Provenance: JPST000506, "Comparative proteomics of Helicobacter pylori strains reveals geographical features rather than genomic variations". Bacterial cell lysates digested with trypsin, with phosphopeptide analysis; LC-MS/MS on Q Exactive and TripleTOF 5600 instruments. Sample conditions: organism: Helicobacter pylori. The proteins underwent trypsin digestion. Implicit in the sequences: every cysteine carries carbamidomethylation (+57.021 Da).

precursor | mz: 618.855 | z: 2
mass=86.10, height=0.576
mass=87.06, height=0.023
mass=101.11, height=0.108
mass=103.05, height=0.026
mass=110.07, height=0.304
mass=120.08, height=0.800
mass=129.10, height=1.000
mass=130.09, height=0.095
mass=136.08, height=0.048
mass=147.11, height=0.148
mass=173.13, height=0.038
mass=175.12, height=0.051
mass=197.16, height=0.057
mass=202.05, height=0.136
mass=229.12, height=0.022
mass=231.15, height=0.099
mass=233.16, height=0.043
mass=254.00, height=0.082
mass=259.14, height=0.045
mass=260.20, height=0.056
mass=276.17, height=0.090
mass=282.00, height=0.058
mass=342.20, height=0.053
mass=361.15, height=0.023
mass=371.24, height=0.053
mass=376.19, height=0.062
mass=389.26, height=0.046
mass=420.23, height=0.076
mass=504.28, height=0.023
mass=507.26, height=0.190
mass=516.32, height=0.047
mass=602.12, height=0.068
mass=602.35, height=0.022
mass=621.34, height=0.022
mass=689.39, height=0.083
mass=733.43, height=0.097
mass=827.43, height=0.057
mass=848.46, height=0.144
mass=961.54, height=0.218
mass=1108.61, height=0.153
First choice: KFLDIISCLK
Confidence: 0.99
Modifications: only the fixed ones
Chemical formula: C57H97N13O15S
Monoisotopic mass: 1235.6948 Da
Explained intensity: 76%
Cleavages seen: 8 of 9
Protein's organism: Helicobacter pylori
Measured neutral mass: 1235.695 Da
Order taken from the database: none
Ion assignments: 147.11 (y1), 260.20 (y2), 420.23 (y3), 507.26 (y4), 733.43 (y6), 848.46 (y7), 961.54 (y8), 1108.61 (y9), 276.17 (b2), 389.26 (b3), 504.28 (b4), 129.10 (y1-H2O), 130.09 (y1-NH3), 259.14 (b2-NH3), 371.24 (b3-H2O), 101.11 (a1), 229.12 (internal LD), 342.20 (internal LDI), 361.15 (internal ISC), 376.19 (internal FLD), 86.10 (Imm-L/I), 120.08 (Imm-F)